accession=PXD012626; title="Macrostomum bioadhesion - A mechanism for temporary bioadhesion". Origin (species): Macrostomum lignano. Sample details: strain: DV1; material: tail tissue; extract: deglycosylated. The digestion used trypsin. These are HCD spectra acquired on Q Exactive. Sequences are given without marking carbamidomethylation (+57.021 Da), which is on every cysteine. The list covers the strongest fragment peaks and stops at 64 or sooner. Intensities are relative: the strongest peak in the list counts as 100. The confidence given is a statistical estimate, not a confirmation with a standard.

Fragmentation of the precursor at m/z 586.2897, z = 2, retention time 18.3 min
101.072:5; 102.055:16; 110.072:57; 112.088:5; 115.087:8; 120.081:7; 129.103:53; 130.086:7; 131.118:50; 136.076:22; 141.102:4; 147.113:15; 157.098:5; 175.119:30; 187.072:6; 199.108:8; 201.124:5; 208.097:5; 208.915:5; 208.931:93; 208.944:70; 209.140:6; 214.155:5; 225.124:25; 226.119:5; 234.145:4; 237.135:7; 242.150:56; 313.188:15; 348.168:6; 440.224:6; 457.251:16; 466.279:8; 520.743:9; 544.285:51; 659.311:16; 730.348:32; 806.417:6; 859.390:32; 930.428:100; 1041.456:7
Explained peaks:
mz,ion
175.12,y1 +R
457.25,y4 +GPQ
544.29,y5 +S
659.31,y6 +D
730.35,y7 +A
859.39,y8 +E
930.43,y9 +A
242.15,b2 +LQ
313.19,b3 +A
440.22,y4-NH3
1041.46,y10-NH3
520.74,y10-H2O++
225.12,b2-NH3
214.16,a2
187.07,int AD
226.12,int PQ
101.07,imm. Q
102.06,imm. E
112.09,imm. R-NH3
Proposed sequence: LQAEADSGPQR
Confidence in the match: 99%
PTMs: none | Elemental formula: C47H78N16O19 | Calculated mass: 1170.5629 Da | Precursor mass error: +1.6 ppm | Backbone bonds with an ion: 7 of 10 | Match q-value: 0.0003 | Stretches of unproven order: L1-Q2, G8-Q10